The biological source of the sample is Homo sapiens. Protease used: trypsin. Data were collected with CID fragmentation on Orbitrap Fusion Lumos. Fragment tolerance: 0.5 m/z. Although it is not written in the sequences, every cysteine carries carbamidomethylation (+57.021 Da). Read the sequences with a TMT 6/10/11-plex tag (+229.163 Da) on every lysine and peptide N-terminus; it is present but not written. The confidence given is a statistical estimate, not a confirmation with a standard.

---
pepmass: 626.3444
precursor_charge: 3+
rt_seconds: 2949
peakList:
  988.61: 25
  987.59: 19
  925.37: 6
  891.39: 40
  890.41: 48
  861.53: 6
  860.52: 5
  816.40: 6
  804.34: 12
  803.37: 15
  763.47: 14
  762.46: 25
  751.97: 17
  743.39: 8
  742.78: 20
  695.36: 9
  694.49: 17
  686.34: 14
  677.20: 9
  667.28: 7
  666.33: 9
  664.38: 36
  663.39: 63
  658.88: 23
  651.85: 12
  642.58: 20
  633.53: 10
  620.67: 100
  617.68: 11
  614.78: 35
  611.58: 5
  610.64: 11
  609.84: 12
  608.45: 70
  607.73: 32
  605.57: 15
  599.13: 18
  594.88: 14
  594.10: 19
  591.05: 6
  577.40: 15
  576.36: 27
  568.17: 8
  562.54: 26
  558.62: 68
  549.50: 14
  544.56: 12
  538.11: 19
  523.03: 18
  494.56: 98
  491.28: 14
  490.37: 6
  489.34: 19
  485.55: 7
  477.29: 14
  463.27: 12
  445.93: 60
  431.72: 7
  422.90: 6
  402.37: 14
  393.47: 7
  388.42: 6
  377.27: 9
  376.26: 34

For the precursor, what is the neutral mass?
With 1.00728 as the proton mass, (m/z − 1.00728) × 3 = 1876.011 Da.

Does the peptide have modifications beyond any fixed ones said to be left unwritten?
No, none to report.

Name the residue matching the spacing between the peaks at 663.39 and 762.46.
The gap comes to 99.07. The residue that fits is valine (V), residue mass 99.07.

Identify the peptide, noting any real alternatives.
DSFSHSPGAVSSLK
Estimated confidence: 99%
Also possible: none

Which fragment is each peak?
376.26 = y1, 489.34 = y2, 576.36 = y3, 663.39 = y4, 762.46 = y5, 987.59 = y8, 538.11 = y9²⁺, 666.33 = b4, 803.37 = b5, 402.37 = b5²⁺, 890.41 = b6, 523.03 = b8²⁺, 558.62 = b9²⁺, 607.73 = b10²⁺, 816.40 = y6-NH3, 445.93 = y7²⁺ or b6²⁺, 494.56 = y8²⁺ or b7²⁺, 620.67 = prec-H2O³⁺, 377.27 = y1 M+1, 490.37 = y2 M+1, 763.47 = y5 M+1

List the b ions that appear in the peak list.
b4, b5, b6, b8, b9 and b10.

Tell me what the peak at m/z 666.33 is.
m/z 666.33 is assigned as b4, that is, the first 4 residues (DSFS), charge 1+.

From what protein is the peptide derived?
WD repeat and coiled-coil-containing protein (WDCP, Q9H6R7), residues 685 to 698.

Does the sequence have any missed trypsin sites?
No.